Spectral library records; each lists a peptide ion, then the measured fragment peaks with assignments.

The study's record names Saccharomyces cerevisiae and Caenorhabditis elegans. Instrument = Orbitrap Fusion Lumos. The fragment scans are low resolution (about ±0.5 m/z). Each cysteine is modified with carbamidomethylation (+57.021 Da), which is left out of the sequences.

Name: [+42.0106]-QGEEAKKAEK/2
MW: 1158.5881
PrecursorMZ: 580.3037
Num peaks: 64
129.1 29 y1-18
130.1 14
131.0 14
136.1 20
143.1 100 a1
147.1 23 y1
157.1 16
159.0 24
171.1 38 b1
175.1 17
185.2 27
186.1 24
187.1 15
192.1 20
199.2 22
200.1 22
201.1 13
211.0 15 b2-17
213.1 24
214.1 12
224.1 30
225.1 13
226.1 14
227.2 14
228.2 23 b2
230.1 13
240.2 47
242.1 14
244.0 15
258.2 29
270.2 13
283.1 28
284.2 19
288.1 12
310.1 14
311.2 47
312.1 14
313.2 14
315.2 43
327.2 19
329.2 16 a3 or y3-18
355.2 15
357.2 15 b3
400.2 19
426.2 26
444.1 18
505.4 12
515.3 42
516.2 28
523.2 15
552.1 16
562.4 15
625.4 12
626.2 28
643.4 18
714.4 72
715.4 25
725.4 15
732.4 12
813.4 46 b7
837.3 14
884.4 18 b8
971.6 21
972.6 12
ID confidence: highly likely

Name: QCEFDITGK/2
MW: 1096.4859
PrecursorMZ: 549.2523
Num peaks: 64
120.2 48 immonium F
121.1 19
129.1 78 y1-18
130.1 63
136.0 19
147.1 71 y1
153.1 24
157.1 32
175.2 17
185.1 28
186.1 24
187.2 36
191.1 90
204.1 80 y2
213.1 62
214.1 16
215.1 21
219.1 59
227.1 16
235.2 17
240.1 26
244.0 34
257.1 21
258.1 58
263.0 41
264.1 25
268.3 21
284.2 29
286.1 22
287.1 18
296.1 27
298.1 19
301.1 27
305.2 100 y3
306.2 18
310.2 34
326.2 43
327.2 17
351.2 17
375.2 17
378.2 32
400.2 20 b3-18 or y4-18
401.1 41 b3-17
409.2 18
418.2 37 y4 or b3
423.2 23
461.2 22
531.0 38
533.3 32 y5
540.5 34 precursor-18^2+
547.2 17 b4-18
552.2 16
601.3 17
635.4 79
636.4 28
662.3 91 b5-18
663.3 33 b5-18 isotope
680.4 27 y6
746.4 36
795.4 43
796.4 17
878.5 21
879.5 18
949.5 20
ID confidence: highly likely

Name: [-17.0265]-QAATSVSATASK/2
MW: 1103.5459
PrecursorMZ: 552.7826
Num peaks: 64
129.1 31 y1-18
130.2 25
136.1 30
143.1 16
145.1 28
147.1 34 y1
155.0 21 a2
165.0 21 b2-18
166.1 22 b2-17
171.1 34
172.1 32
173.1 52
175.1 18
182.1 37
183.1 20
187.1 25
201.1 30
215.2 19
226.1 26 a3
233.1 16
234.2 49 y2
240.1 19
242.0 18
254.1 23 b3
260.2 17
261.1 28
281.2 19
285.1 33
305.2 31 y3
309.1 18
310.1 18
313.2 17
327.2 17 a4
337.2 19 b4-18
348.2 25
355.2 38 b4
380.2 22
406.2 71 y4
407.2 23 y4 isotope
408.2 29
424.2 27 b5-18
462.1 17
477.3 25 y5
481.4 17
506.2 16
509.3 34
564.3 100 y6
565.3 31 y6 isotope
566.3 26
584.2 18
608.3 20
623.3 20
663.4 45 y7
664.3 23 y7 isotope
677.4 17
687.4 23
688.4 40
743.5 23
750.4 59 y8
751.5 21 y8 isotope
801.5 24
819.5 18
823.5 34
902.5 19
ID confidence: almost certain